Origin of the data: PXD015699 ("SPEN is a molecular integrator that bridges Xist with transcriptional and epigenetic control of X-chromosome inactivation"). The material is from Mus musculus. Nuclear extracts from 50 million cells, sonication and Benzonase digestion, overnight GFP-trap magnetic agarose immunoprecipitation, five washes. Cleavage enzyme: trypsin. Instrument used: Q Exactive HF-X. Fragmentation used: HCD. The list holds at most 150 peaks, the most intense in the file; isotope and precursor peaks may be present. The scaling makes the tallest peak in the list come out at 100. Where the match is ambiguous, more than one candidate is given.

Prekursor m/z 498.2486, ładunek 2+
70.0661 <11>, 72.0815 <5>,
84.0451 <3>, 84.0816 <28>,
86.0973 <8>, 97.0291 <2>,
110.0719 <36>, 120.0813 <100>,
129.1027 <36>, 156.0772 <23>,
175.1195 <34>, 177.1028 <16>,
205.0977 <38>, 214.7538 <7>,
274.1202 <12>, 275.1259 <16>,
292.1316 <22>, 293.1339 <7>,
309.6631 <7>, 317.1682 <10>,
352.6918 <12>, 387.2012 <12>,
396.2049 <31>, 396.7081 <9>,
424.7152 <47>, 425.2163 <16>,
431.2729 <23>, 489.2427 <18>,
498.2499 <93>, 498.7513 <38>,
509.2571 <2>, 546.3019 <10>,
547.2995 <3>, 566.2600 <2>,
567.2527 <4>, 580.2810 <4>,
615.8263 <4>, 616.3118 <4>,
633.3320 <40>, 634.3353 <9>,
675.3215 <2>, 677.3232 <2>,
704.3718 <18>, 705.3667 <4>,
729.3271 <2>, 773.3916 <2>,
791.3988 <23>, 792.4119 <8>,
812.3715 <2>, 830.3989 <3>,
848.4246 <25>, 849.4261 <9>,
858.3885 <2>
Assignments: 84.05 = Q-NH3 immonium | 84.08 = K-NH3 immonium | 120.08 = F immonium | 175.12 = y(1)+ | 177.10 = a(2)+ | 205.10 = b(2)+ | 274.12 = b(3)-H2O+ | 292.13 = b(3)+ | 293.13 = b(3)+ M+1 | 317.17 = y(5)++ | 352.69 = y(6)++ | 387.20 = y(7)-H2O++ | 396.20 = y(7)++ | 396.71 = y(7)++ M+1 | 424.72 = y(8)++ | 425.22 = y(8)++ M+1 | 431.27 = y(3)+ | 489.24 = prec-H2O++ | 498.25 = prec++ | 498.75 = prec++ M+1 | 546.30 = y(4)+ | 616.31 = y(5)-NH3+ | 633.33 = y(5)+ | 634.34 = y(5)+ M+1 | 704.37 = y(6)+ | 773.39 = y(7)-H2O+ | 791.40 = y(7)+ | 848.42 = y(8)+ | 849.43 = y(8)+ M+1
First choice: FGSASDKQR (very strong)
PTMs: none
Mass error: -0.6 ppm
Intensity explained: 79%
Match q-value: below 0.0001
Protein: LINE-1 type transposase domain-containing protein 1 (L1td1, Q587J6)
Taxon: Mus musculus
Measured neutral mass: 994.483 Da